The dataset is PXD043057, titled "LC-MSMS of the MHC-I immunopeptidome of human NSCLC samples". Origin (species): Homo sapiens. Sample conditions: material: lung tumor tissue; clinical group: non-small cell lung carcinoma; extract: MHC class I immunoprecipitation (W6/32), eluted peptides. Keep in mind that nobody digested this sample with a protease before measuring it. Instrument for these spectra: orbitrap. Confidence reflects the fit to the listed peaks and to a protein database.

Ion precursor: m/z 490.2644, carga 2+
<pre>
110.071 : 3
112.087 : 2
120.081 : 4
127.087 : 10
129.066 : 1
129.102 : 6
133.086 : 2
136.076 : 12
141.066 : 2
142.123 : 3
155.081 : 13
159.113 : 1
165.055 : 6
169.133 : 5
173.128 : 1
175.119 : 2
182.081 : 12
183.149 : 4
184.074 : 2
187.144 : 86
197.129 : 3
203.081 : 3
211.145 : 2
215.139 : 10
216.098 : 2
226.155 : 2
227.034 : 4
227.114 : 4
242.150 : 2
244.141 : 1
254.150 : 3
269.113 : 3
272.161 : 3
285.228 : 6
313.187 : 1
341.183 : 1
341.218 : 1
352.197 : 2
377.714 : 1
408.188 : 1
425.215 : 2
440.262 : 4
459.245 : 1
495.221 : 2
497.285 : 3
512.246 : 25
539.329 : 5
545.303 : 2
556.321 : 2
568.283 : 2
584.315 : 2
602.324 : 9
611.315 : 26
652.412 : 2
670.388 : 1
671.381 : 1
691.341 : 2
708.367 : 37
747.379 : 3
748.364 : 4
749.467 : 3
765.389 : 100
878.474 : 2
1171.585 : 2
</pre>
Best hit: TLGPVSRSY - firm
Modifications: none
Theoretical neutral mass: 978.5134 Da
Bond coverage: 8 of 8
Observed mass: 978.514 Da
Residues the ladder does not order: none
Annotated peaks:
y1 182.081
y2 269.113
y3 425.215
y4 512.246
y5 611.315
y6 708.367
y7 765.389
y8 878.474
b2 215.139
b3 272.161
y3-NH3 408.188
y4-NH3 495.221
y6-NH3 691.341
y7-H2O 747.379
y7-NH3 748.364
b2-H2O 197.129
b3-H2O 254.150
a2 187.144
internal-GP-CO 127.087
internal-GP 155.081
internal-SR 244.141
internal-GPVS 341.183
internal-PVSR 440.262
imm R-NH3 112.087
imm Y 136.076